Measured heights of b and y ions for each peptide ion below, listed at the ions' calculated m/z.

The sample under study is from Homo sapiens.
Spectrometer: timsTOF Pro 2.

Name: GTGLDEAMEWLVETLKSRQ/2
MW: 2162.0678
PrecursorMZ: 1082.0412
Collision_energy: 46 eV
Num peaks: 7
390.210 100 y3+
518.305 43 y4+
573.251 82 b6+
732.436 42 y6+
1073.631 60 y9+
1259.711 74 y10+
1431.646 65 b13+

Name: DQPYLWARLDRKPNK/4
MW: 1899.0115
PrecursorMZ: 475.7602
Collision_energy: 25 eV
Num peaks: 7
244.093 9 b2+
341.146 59 b3+
642.370 100 y10++
698.912 67 y11++
757.432 64 y6+
780.444 76 y12++
803.372 43 b6+

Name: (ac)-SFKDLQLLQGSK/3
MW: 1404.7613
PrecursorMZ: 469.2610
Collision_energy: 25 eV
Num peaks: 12
323.200 67 y6++
381.195 100 b6++
437.737 79 b7++
443.771 65 y8++
520.240 44 b4+
532.309 48 y5+
565.332 70 y10++
630.335 25 b11++
633.324 72 b5+
645.393 69 y6+
761.383 19 b6+
874.467 47 b7+

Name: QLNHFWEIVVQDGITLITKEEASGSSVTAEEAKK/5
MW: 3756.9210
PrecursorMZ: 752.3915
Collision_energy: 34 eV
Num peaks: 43
346.245 83 y3+
388.711 59 y7++
475.287 89 y4+
478.225 86 b7++
481.761 78 y9++
493.252 40 b4+
525.277 61 y10++
534.767 45 b8++
553.788 88 y11++
584.301 68 b9++
597.304 65 y12++
604.330 15 y5+
632.823 55 y13++
633.835 77 b10++
640.320 47 b5+
675.367 42 y6+
697.344 73 y14++
761.865 54 y15++
776.415 67 y7+
783.889 64 b13++
825.913 62 y16++
826.399 63 b6+
875.483 29 y8+
876.437 46 y17++
932.979 72 y18++
955.442 100 b7+
962.515 48 y9+
989.521 67 y19++
1040.044 28 y20++
1049.547 30 y10+
1054.562 100 b18++
1068.526 60 b8+
1106.569 30 y11+
1125.097 43 y22++
1167.595 87 b9+
1182.611 49 y23++
1183.131 75 b20++
1193.601 46 y12+
1246.640 71 y24++
1247.652 61 b21++
1266.663 42 b10+
1393.681 6 y14+
1522.723 37 y15+

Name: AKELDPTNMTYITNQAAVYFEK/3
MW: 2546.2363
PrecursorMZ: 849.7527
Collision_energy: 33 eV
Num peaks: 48
276.155 26 y2+
329.182 38 b3+
423.224 58 y3+
442.266 19 b4+
478.248 36 y8++
500.742 29 b9++
535.269 34 y9++
551.266 41 b10++
557.293 46 b5+
585.793 55 y10++
586.287 83 y4+
632.798 36 b11++
642.335 23 y11++
654.346 15 b6+
685.356 42 y5+
689.340 38 b12++
723.867 22 y12++
739.863 46 b13++
755.393 19 b7+
756.393 53 y6+
774.391 14 y13++
796.885 42 b14++
827.430 100 y7+
839.911 14 y14++
860.914 25 b15++
869.436 19 b8+
896.433 48 b16++
896.932 28 y15++
931.951 74 b17++
955.488 55 y8+
981.485 24 b18++
995.983 26 y17++
1000.477 19 b9+
1053.496 17 y18++
1063.017 31 b19++
1069.531 44 y9+
1101.525 31 b10+
1136.551 28 b20++
1170.579 35 y10+
1174.559 20 y20++
1201.073 6 b21++
1238.607 7 y21++
1264.588 28 b11+
1283.663 26 y11+
1377.672 13 b12+
1446.726 11 y12+
1478.720 17 b13+
1592.762 6 b14+

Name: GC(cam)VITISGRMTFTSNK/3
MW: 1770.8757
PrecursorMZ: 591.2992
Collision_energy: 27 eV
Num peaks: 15
218.059 40 b2+
317.128 42 b3+
430.212 49 b4+
449.235 46 y4+
492.750 59 y8++
521.261 30 y9++
564.777 52 y10++
596.304 52 y5+
621.319 100 y11++
671.843 59 y12++
728.385 62 y13++
731.376 22 b7+
777.919 52 y14++
1241.631 31 y11+
1342.678 16 y12+

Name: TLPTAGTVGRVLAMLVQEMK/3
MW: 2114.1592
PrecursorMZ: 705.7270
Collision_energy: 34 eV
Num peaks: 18
215.139 56 b2+
278.153 68 y2+
407.196 67 y3+
527.306 98 b11++
619.367 79 b13++
634.323 56 y5+
687.883 30 y12++
741.414 50 b8+
747.407 71 y6+
787.941 76 y14++
816.452 56 y15++
851.971 69 y16++
878.447 34 y7+
902.495 52 y17++
949.485 24 y8+
951.021 100 y18++
1166.689 32 b12+
1317.738 48 y11+

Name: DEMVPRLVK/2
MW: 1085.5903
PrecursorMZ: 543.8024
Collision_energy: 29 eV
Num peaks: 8
245.077 53 b2+
376.117 32 b3+
612.419 56 y5+
711.488 100 y6+
728.340 35 b6+
841.424 46 b7+
842.528 62 y7+
940.492 45 b8+

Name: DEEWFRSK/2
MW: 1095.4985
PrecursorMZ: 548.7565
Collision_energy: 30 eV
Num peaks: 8
245.077 23 b2+
374.119 25 b3+
390.246 22 y3+
537.314 100 y4+
560.199 22 b4+
723.394 43 y5+
852.436 29 y6+
863.368 18 b6+

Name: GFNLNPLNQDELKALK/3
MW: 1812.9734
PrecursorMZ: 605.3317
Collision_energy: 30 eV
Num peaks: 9
319.140 31 b3+
408.745 47 y7++
634.864 100 y11++
691.886 41 y12++
701.456 22 y6+
748.428 22 y13++
756.404 23 b7+
805.449 16 y14++
1058.584 23 y9+

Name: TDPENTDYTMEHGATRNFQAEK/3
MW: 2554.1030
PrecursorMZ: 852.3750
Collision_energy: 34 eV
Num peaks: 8
557.220 48 b5+
622.320 12 y5+
658.268 72 b6+
773.295 47 b7+
810.383 53 y14++
891.915 59 y15++
999.952 58 y17++
1170.021 100 y20++

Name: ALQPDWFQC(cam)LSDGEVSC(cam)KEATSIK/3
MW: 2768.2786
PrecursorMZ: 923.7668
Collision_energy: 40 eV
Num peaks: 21
313.187 62 b3+
519.314 36 y5+
525.267 21 b5+
626.316 58 y11++
648.356 18 y6+
711.346 13 b6+
712.340 58 y13++
755.856 48 y14++
776.451 65 y7+
812.398 37 y15++
956.443 46 y17++
1023.514 45 y9+
1029.977 71 y18++
1123.017 100 y19++
1146.504 34 b9+
1180.530 42 y20++
1229.057 90 y21++
1251.625 54 y11+
1293.086 68 y22++
1308.646 15 y12+
1312.094 37 b23++

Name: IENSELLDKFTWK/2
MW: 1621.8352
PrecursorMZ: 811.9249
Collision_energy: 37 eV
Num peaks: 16
243.134 54 b2+
357.177 66 b3+
434.240 100 y3+
444.209 53 b4+
573.251 36 b5+
581.308 65 y4+
686.336 52 b6+
709.403 52 y5+
799.420 37 b7+
824.430 49 y6+
937.514 48 y7+
1050.598 23 y8+
1179.641 27 y9+
1266.673 27 y10+
1290.658 25 b11+
1380.716 7 y11+

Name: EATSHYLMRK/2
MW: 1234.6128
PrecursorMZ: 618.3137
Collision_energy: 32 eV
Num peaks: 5
302.135 68 b3+
847.461 45 y6+
934.493 100 y7+
1035.540 84 y8+
1089.515 70 b9+